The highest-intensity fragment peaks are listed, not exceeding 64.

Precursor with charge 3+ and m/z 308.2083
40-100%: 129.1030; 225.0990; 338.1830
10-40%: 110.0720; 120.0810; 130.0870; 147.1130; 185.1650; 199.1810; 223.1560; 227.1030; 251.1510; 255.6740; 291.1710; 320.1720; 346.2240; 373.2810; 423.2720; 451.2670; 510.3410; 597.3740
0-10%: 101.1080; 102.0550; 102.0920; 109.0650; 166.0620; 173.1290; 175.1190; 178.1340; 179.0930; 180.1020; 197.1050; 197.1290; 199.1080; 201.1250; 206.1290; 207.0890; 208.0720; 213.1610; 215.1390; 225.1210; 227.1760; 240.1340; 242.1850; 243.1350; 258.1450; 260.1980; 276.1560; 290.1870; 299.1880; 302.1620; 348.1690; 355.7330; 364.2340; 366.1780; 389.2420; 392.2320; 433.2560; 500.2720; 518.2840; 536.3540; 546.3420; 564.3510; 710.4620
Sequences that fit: {"VLLSHLLK": "very strong"}
Elemental formula: C44H79N11O10
Mass error: +2.1 ppm
Cleavages seen: 6 of 7
Protein match: NmrA-like domain-containing protein (NCU12152, V5ILR5)
Protein's organism: Neurospora crassa
Annotation: imm K at 101.1080, imm H at 110.0720, y1-H2O at 129.1030, y1-NH3 at 130.0870, y1 at 147.1130, a2 at 185.1650, b2 at 213.1610, y2-H2O at 242.1850, y4²⁺ at 255.6740, y2 at 260.1980, y5-H2O²⁺ at 290.1870, y5²⁺ at 299.1880, LSH-H2O internal at 320.1720, LSH internal at 338.1830, y6²⁺ at 355.7330, HLL internal at 364.2340, y3 at 373.2810, LLSH internal at 451.2670, y4 at 510.3410, y5 at 597.3740, y6 at 710.4620

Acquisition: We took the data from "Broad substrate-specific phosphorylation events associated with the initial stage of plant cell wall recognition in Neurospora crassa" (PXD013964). Taxon: Neurospora crassa. Peptides were generated by digestion with trypsin. Measured on Q Exactive.